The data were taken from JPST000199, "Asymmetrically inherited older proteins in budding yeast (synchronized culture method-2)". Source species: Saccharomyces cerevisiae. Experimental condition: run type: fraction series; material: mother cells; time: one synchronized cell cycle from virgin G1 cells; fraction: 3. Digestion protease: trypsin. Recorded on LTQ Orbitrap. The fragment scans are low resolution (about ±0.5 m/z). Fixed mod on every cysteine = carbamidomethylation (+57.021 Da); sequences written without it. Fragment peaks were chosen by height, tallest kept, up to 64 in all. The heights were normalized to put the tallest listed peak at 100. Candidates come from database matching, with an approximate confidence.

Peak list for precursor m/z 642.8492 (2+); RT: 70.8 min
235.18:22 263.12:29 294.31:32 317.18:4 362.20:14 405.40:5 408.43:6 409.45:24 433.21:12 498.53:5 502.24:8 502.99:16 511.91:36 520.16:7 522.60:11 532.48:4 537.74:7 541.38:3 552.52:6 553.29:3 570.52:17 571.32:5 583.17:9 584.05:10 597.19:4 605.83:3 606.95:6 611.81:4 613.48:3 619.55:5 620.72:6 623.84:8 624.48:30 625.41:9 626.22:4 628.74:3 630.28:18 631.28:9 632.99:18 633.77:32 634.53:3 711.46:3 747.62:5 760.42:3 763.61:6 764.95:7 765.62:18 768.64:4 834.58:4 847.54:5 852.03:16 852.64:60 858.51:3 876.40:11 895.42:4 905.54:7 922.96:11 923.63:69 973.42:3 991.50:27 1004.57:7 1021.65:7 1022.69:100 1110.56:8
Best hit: YVVASQDIDLR(+6.02) (confidence 0.99)
Mods: a heavy SILAC label on R11
Monoisotopic mass: 1283.6817 Da
Error: +1.7 ppm
Intensity explained: 71%
Backbone bonds with an ion: 7 of 10
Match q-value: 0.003
Source protein: rRNA-processing protein UTP23 (UTP23, Q12339)
Taxon: Saccharomyces cerevisiae
Precursor neutral mass: 1283.684 Da
Residues whose order the peaks leave open: Y1-V2, Q6-D7, L10-R11
Matched peaks: 235.18 is a_2, 263.12 is b_2, 294.31 is y_2, 362.20 is b_3, 405.40 is a_4, 409.45 is y_3, 433.21 is b_4, 502.24 is b_5-H2O, 502.99 is y_9-H2O^2+, 511.91 is y_9^2+, 520.16 is b_5, 522.60 is y_4, 619.55 is y_5-H2O, 630.28 is b_6-H2O, 631.28 is b_6-H2O isotope, 633.77 is p-H2O^2+, 747.62 is y_6-H2O, 763.61 is b_7, 765.62 is y_6, 834.58 is y_7-H2O, 852.64 is y_7, 858.51 is b_8-H2O, 876.40 is b_8, 905.54 is y_8-H2O, 923.63 is y_8, 973.42 is b_9-H2O, 991.50 is b_9, 1004.57 is y_9-H2O, 1022.69 is y_9